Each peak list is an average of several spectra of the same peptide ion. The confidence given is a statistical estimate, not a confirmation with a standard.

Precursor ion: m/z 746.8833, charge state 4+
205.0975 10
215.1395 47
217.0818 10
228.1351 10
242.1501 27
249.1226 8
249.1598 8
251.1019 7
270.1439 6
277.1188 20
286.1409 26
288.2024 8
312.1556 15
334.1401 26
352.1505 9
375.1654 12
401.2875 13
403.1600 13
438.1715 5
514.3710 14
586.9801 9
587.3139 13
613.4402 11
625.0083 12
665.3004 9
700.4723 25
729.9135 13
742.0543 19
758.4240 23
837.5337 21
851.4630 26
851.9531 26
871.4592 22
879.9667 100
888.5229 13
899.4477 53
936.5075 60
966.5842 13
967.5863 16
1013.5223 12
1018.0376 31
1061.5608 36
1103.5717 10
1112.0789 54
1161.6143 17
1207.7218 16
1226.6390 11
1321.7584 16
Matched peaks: y2 = 288.2024, y3 = 401.2875, y4 = 514.3710, y5 = 613.4402, y6 = 700.4723, y7 = 837.5337, y10 = 1207.7218, y11 = 1321.7584, y12++ = 729.9135, y13++ = 758.4240, y15++ = 851.4630, y16++ = 879.9667, y16+++ = 586.9801, y17++ = 936.5075, y18++ = 1018.0376, y19++ = 1061.5608, y20++ = 1112.0789, y21++ = 1161.6143, b2 = 215.1395, y16-NH3++ = 871.4592, y20-NH3++ = 1103.5717, b3-H2O = 312.1556, int GF = 205.0975, int TN(+0.98) = 217.0818, int NL = 228.1351, int LQ = 242.1501, int FE-CO = 249.1226, int SY = 251.1019, int FE = 277.1188, int GFE = 334.1401, int TSY = 352.1505, int EGHN = 438.1715, y16+++ isotope = 587.3139, y15++ isotope = 851.9531
Interpretation: LTN(+0.98)GFEVTSYIGGEGHNLQEHSVILIR
Probability correct: 0.99
PTMs: deamidation on N3
Explained intensity: 77%
Species: Escherichia coli

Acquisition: Taxonomy: Escherichia coli. Fragmentation was done with HCD.